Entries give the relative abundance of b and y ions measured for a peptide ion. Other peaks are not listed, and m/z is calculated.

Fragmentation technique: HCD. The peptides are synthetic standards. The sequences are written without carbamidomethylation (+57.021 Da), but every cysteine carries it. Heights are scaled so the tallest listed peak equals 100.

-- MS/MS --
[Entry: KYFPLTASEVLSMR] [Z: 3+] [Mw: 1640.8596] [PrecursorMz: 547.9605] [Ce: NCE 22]
#m/e	Abund	Annotation
175.119	4	y1
253.641	5	y4^2+
292.166	2	b2
303.176	9	y5^2+
306.159	10	y2
325.189	1	b5^2+
367.697	2	y6^2+
375.713	6	b6^2+
393.191	62	y3
411.213	12	y7^2+
439.234	16	b3
446.731	4	y8^2+
454.747	7	b8^2+
497.255	5	y9^2+
506.276	100	y4
519.269	12	b9^2+
536.287	16	b4
568.803	18	b10^2+
602.324	9	y11^2+
605.344	58	y5
625.345	6	b11^2+
649.371	18	b5
668.861	3	b12^2+
675.858	1	y12^2+
734.381	22	b13^2+
734.387	22	y6
750.419	16	b6
892.456	10	y8
908.488	7	b8
993.503	4	y9
1037.530	36	b9
1136.599	12	b10

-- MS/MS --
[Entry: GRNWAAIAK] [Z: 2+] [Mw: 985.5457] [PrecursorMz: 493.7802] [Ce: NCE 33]
#m/e	Abund	Annotation
147.113	34	y1
214.130	2	b2
218.150	42	y2
257.630	1	b4^2+
293.148	5	b5^2+
328.173	2	b3
328.667	6	b6^2+
331.234	6	y3
385.209	1	b7^2+
402.271	3	y4
473.308	2	y5
514.252	3	b4
585.289	14	b5
656.326	100	b6
659.388	2	y6
769.410	54	b7
773.430	2	y7
840.448	27	b8

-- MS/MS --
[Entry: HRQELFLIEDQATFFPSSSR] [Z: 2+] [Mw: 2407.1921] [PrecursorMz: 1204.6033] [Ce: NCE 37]
#m/e	Abund	Annotation
175.119	39	y1
294.167	27	b2
422.226	11	b3
533.268	36	y5
551.268	36	b4
680.336	27	y6
811.421	10	b6
827.405	22	y7
924.505	12	b7
1037.589	15	b8
1127.548	100	y10
1166.632	17	b9
1242.575	24	y11
1281.659	79	b10
1371.618	17	y12
1484.702	15	y13